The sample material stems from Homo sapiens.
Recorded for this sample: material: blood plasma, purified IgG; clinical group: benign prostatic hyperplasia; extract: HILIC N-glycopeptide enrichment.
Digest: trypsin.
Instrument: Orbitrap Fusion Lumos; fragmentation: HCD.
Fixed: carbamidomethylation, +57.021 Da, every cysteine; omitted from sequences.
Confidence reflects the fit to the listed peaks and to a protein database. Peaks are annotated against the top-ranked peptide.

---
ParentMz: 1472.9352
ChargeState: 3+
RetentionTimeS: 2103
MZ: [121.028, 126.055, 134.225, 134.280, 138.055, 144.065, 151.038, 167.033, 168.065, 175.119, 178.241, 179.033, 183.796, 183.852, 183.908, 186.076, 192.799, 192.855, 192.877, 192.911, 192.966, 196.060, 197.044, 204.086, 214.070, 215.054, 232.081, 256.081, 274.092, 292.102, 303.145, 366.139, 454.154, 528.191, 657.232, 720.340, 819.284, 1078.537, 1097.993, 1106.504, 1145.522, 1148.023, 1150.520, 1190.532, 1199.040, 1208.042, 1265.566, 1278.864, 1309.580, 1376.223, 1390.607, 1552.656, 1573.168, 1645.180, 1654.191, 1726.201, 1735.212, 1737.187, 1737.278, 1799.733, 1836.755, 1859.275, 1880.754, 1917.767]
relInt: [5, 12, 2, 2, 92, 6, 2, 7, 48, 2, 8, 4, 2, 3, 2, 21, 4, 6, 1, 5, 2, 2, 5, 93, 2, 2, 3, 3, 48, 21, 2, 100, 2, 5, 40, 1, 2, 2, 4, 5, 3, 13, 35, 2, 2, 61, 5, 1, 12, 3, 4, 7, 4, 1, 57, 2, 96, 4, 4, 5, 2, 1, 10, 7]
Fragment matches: no ion series assigned
First choice: no confident match
Measured neutral mass: 4415.784 Da